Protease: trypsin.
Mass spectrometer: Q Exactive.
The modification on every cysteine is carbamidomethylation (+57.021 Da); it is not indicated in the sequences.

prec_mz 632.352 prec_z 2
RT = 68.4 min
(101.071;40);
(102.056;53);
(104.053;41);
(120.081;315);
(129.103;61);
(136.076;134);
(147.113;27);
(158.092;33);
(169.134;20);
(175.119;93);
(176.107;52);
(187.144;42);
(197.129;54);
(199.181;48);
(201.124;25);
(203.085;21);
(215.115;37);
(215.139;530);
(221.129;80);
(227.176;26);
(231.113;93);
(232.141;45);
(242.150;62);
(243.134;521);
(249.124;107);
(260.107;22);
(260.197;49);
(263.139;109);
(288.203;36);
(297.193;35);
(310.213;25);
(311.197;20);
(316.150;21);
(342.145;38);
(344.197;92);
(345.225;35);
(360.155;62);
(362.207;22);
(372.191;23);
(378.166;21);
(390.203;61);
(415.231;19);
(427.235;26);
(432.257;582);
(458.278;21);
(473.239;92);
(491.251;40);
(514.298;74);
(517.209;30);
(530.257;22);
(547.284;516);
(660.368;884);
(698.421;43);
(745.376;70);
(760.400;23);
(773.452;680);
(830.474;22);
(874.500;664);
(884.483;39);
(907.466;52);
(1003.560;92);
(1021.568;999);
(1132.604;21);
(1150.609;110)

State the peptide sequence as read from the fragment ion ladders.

The precursor sits at m/z 632.352 with charge 2+, so the neutral mass is 1262.689 Da.

From a start of water plus a proton (19.018), the y ions read from the C-terminal end:
y1 175.119: +156.101 = R
y2 232.141: +57.022 = G
y3 345.225: +113.084 = L/I
y4 432.257: +87.032 = S
y5 547.284: +115.027 = D
y6 660.368: +113.084 = L/I
y7 773.452: +113.084 = L/I
y8 874.500: +101.048 = T
y9 1021.568: +147.068 = F
y10 1150.609: +129.041 = E
Mass difference, last y ion to MH+: 113.09 = L/I

For the b series, read from the N-terminus and start from a proton (1.007):
b2 243.134: +242.127 = a gap that could be E + L/I, or K + N
b3 390.203: +147.069 = F
b4 491.251: +101.048 = T

LEFTLIDSLGR is the matched peptide, and its calculated mass is 1262.687 Da. Telling L from I takes more than these masses.

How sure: almost certain, 99%
Matched peaks: 175.119 y1, 232.141 y2, 345.225 y3, 432.257 y4, 547.284 y5, 660.368 y6, 773.452 y7, 874.500 y8, 1021.568 y9, 1150.609 y10, 243.134 b2, 390.203 b3, 491.251 b4, 158.092 y1-NH3, 215.115 y2-NH3, 415.231 y4-NH3, 530.257 y5-NH3, 1003.560 y9-H2O, 1132.604 y10-H2O, 372.191 b3-H2O, 473.239 b4-H2O, 215.139 a2, 362.207 a3, 199.181 internal LI-CO, 201.124 internal SL, 221.129 internal FT-CO, 227.176 internal LI, 231.113 internal FT-H2O, 249.124 internal FT, 316.150 internal IDS, 360.155 internal EFT-H2O, 378.166 internal EFT, 102.056 imm. E, 120.081 imm. F